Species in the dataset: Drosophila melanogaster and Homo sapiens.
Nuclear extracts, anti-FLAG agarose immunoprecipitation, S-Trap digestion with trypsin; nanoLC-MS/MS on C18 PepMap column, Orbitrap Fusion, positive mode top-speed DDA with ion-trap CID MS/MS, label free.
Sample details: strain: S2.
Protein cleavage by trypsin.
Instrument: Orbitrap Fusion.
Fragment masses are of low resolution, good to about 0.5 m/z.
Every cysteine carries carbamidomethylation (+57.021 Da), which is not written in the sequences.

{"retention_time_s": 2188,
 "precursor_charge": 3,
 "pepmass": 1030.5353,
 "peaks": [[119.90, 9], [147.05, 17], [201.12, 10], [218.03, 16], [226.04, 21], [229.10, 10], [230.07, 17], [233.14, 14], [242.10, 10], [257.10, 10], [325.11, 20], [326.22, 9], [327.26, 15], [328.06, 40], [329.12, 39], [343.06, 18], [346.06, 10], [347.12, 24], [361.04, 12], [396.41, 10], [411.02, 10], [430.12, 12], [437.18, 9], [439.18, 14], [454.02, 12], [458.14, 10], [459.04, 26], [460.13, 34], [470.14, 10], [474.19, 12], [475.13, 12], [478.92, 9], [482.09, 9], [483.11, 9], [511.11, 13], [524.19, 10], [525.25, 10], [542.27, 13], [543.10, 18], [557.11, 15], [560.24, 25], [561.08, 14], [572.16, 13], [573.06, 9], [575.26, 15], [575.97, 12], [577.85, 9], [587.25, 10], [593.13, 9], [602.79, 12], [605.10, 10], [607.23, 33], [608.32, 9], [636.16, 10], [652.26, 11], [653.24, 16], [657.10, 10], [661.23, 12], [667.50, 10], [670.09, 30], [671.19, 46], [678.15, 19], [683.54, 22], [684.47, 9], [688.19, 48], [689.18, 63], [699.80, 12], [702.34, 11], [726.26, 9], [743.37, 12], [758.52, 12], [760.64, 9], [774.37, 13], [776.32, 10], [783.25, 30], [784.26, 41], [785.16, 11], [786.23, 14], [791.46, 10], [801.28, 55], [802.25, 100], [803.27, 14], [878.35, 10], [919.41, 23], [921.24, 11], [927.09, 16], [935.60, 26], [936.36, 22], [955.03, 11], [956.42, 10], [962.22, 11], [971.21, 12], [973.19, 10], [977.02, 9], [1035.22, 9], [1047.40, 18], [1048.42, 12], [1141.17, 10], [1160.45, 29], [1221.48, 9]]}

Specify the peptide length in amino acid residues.
28 residues long.

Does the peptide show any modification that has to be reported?
None.

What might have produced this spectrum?
GSLTNSNFTLNAPQVEQQLQQLAFIEAK [99%]

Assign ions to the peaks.
immonium F (119.90) | y1 (147.05) | y2 (218.03) | a3 (230.07) | y3 (347.12) | y4 (460.13) | b6-NH3 (543.10) | b6 (560.24) | y5 (607.23) | y5 isotope (608.32) | y6-NH3 (661.23) | y7-NH3 (774.37) | y7 (791.46) | y8 (919.41) | y16(2+) (935.60) | y17(2+) (971.21) | y9 (1047.40) | y9 isotope (1048.42)

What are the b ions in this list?
b6.

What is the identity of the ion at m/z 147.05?
The signal at m/z 147.05 is annotated y1: the last residue (K), charge 1+.